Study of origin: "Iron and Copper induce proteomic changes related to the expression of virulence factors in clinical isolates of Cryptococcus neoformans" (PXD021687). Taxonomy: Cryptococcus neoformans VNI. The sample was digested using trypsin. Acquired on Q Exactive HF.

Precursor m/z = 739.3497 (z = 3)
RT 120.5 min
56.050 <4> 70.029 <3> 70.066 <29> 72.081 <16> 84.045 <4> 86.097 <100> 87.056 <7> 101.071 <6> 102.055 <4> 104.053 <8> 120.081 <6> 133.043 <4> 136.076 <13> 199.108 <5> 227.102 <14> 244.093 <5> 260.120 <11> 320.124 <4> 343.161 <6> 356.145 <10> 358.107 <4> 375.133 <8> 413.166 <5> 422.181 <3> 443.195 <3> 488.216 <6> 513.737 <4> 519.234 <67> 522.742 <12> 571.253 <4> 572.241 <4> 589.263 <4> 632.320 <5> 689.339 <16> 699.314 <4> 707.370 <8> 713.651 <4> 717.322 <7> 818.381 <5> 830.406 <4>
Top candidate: QDMLTQILDNPEEGLPC(cam)SR
ID confidence: 0.99
Alternative assignments: nothing close
Mods: carbamidomethylation on C17
Molecular formula: C91H150N26O34S2
Calculated mass: 2215.0249 Da
Backbone bonds with an ion: 12 of 18
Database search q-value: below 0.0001
From protein: 6-phosphogluconolactonase (CNAG_02133, J9VQJ2)
Taxon: Cryptococcus neoformans
Annotation:
56.050 <4> [unknown] 70.029 <3> [unknown] 70.066 <29> [Imm-P] 72.081 <16> [unknown] 84.045 <4> [Imm-E-H2O] 86.097 <100> [Imm-L/I] 87.056 <7> [Imm-N] 101.071 <6> [a1] 102.055 <4> [Imm-E] 104.053 <8> [Imm-M] 120.081 <6> [unknown] 133.043 <4> [Imm-C(cam)] 136.076 <13> [unknown] 199.108 <5> [int PE-CO] 227.102 <14> [int PE] 244.093 <5> [b2] 260.120 <11> [y4++] 320.124 <4> [unknown] 343.161 <6> [int LDN] 356.145 <10> [int PEE] 358.107 <4> [b3-NH3] 375.133 <8> [b3] 413.166 <5> [int PEEG] 422.181 <3> [y3] 443.195 <3> [unknown] 488.216 <6> [b4] 513.737 <4> [y9-H2O++] 519.234 <67> [y4] 522.742 <12> [y9++] 571.253 <4> [b5-H2O] 572.241 <4> [b5-NH3] 589.263 <4> [b5] 632.320 <5> [y5] 689.339 <16> [y6] 699.314 <4> [b6-H2O] 707.370 <8> [unknown] 713.651 <4> [unknown] 717.322 <7> [b6] 818.381 <5> [y7] 830.406 <4> [b7]